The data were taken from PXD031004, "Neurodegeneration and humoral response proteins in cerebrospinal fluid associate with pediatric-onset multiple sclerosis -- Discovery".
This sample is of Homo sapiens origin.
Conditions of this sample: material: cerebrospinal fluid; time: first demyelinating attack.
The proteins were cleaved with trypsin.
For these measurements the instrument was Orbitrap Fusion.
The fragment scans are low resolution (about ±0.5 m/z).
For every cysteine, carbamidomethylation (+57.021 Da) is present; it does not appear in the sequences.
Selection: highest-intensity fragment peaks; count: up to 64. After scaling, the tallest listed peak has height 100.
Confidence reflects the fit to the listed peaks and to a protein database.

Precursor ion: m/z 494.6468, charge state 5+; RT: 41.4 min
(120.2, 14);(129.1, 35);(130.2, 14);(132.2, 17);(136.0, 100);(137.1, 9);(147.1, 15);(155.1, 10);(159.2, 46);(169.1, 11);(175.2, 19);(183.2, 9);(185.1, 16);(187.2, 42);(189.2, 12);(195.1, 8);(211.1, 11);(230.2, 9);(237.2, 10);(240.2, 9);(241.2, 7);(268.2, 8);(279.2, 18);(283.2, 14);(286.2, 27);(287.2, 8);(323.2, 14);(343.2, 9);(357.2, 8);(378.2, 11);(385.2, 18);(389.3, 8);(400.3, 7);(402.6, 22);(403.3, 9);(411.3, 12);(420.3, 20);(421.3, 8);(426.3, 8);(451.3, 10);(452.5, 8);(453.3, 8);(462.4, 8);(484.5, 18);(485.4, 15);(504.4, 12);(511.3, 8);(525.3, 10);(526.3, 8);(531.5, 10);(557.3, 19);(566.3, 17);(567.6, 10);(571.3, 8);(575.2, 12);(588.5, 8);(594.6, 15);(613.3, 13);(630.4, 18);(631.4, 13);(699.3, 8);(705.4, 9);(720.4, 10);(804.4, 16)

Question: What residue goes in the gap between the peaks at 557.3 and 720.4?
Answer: The distance between the peaks is 163.1, which fits the residue mass of tyrosine (Y), 163.1.

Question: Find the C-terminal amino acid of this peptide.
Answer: Arginine, R.

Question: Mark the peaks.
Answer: y1 +R 175.2, y5 557.3, y6 +Y 720.4, b11^2 588.5, y7-NH3 804.4, b4-NH3 or y4-NH3 403.3, y4 or b4 420.3, immonium F 120.2, immonium Y 136.0

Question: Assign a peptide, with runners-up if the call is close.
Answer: SGKFTCKVPGLYYFTYHASSR [99%]

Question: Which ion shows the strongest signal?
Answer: The peak at m/z 136.0 is immonium Y: the immonium ion of tyrosine.

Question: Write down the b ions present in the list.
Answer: b11.

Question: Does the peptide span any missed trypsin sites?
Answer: Yes, 2; the enzyme did not cut after K3 and K7.